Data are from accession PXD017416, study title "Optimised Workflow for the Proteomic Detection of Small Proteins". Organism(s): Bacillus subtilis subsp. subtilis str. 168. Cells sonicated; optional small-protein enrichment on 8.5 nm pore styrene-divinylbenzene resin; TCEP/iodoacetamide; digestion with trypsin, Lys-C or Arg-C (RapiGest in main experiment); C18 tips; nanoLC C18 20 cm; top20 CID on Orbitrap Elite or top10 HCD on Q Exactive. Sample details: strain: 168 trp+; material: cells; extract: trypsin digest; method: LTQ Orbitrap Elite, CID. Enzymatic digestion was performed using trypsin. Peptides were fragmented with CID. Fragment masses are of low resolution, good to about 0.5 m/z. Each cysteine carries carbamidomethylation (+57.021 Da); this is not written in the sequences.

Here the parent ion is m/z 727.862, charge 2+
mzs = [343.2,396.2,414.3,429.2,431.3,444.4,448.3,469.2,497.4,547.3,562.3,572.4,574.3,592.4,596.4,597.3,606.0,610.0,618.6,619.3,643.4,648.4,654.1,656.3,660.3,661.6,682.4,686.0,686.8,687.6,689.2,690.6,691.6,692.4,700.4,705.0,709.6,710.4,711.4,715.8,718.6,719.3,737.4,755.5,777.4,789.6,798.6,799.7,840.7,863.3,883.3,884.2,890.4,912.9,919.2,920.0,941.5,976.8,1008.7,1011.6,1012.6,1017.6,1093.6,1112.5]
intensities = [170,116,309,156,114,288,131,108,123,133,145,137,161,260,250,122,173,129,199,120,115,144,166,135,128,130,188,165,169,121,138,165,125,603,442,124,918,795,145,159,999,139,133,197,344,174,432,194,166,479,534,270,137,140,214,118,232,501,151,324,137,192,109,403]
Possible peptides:
1. VTVEYYGAQTPLN (confidence 0.99)
Monoisotopic mass: 1453.7089 Da | Matched intensity: 34% | Bond coverage: 7 of 12
Ions assigned: 718.6: precursor-H2O++, 883.3: b8+, 863.3: y8+, 700.4: y7+, 1112.5: b10+, 1011.6: b9+, 444.4: y4+, 884.2: b8+ isotope, 592.4: b5+, 755.5: b6+, 343.2: y3+, 574.3: b5-H2O+, 429.2: b4+, 1012.6: b9+ isotope, 572.4: y5+, 737.4: b6-H2O+, 643.4: y6+